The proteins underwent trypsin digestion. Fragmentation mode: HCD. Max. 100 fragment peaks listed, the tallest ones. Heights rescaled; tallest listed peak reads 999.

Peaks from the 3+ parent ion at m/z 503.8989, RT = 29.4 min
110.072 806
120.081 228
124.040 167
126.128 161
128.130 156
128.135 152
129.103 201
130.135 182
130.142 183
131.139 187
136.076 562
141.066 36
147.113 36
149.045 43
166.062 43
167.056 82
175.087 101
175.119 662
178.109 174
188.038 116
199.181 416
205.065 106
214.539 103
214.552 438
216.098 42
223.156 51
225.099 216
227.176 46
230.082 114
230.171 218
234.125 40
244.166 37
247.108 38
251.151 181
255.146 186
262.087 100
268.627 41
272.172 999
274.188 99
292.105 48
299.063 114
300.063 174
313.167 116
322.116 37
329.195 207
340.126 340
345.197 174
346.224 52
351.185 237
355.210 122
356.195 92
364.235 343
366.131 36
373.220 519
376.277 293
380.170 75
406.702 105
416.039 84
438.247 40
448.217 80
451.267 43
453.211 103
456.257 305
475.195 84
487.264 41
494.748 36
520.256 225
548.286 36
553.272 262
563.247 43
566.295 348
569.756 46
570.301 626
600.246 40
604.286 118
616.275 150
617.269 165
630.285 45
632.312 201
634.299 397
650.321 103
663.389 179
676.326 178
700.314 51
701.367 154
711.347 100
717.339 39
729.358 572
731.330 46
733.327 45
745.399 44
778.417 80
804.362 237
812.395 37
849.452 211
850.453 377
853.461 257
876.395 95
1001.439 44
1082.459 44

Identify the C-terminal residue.
R = arginine.

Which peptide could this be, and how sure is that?
LLHSDYM(+15.99)NM(+15.99)TPR
Match probability: 0.99
Next best: none found

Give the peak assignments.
[(175.119, "y1"), (272.172, "y2"), (373.220, "y3"), (520.256, "y4"), (634.299, "y5"), (227.176, "b2"), (364.235, "b3"), (451.267, "b4"), (566.295, "b5"), (729.358, "b6"), (876.395, "b7"), (255.146, "y2-NH3"), (355.210, "y3-H2O"), (356.195, "y3-NH3"), (178.109, "y3-H2O^2+"), (456.257, "y4-CH4SO"), (570.301, "y5-CH4SO"), (617.269, "y5-NH3"), (717.339, "y6-CH4SO"), (1082.459, "y9-CH4SO"), (346.224, "b3-H2O"), (548.286, "b5-H2O"), (711.347, "b6-H2O"), (812.395, "b7-CH4SO"), (199.181, "a2"), (701.367, "a6"), (223.156, "internal-LH-CO"), (225.099, "internal-HS"), (251.151, "internal-LH"), (262.087, "internal-M(+15.99)N"), (322.116, "internal-HSD-H2O"), (340.126, "internal-HSD"), (366.131, "internal-SDY"), (453.211, "internal-LHSD"), (110.072, "imm(H)"), (136.076, "imm(Y)")]

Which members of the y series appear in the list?
y1, y2, y3, y4 and y5.

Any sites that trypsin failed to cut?
It has none.